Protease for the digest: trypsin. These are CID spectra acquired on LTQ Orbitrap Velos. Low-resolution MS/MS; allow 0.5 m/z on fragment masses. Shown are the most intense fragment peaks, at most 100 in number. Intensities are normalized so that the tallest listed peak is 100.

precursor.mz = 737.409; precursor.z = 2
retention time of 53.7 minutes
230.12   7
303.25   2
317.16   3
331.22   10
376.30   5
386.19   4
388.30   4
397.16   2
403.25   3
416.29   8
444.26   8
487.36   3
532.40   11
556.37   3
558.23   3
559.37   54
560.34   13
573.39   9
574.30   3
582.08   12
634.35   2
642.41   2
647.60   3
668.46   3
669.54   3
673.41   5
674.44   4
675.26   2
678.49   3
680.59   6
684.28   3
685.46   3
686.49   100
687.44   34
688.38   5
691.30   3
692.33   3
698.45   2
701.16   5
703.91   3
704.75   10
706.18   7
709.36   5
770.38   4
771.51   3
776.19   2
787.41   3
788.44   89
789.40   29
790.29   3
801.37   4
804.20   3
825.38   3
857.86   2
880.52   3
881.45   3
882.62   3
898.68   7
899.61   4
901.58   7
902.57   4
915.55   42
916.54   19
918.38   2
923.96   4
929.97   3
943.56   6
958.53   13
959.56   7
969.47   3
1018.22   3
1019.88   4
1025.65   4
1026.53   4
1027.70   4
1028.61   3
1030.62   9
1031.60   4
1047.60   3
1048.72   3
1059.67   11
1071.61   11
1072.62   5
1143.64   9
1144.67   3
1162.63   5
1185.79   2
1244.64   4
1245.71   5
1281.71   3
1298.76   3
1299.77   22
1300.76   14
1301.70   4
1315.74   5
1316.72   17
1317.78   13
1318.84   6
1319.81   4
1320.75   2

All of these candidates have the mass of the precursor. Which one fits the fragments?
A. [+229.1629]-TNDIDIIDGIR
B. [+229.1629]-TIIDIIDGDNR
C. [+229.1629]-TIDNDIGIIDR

Answer C: [+229.1629]-TIDNDIGIIDR.

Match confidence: 0.99
Ion assignments: y6 (686.49), b5 (788.44), b3 (559.37), y8 (915.55), y6 13C (687.44), b5 13C (789.40), b10 (1299.77), y8 13C (916.54), b10 13C (1300.76), b7 (958.53), b3 13C (560.34), b8 (1071.61), b1 (331.22), y5 (573.39), y9 (1030.62), y10 (1143.64), a2 (416.29), b2 (444.26), b6 (901.58), b7 13C (959.56), b8 13C (1072.62), b4 (673.41), y9 13C (1031.60), b5-H2O (770.38), b6 13C (902.57), y3 (403.25), y6-H2O (668.46), b10-H2O (1281.71), y10 13C (1144.67), y5 13C (574.30), y5-NH3 (556.37), a1 (303.25)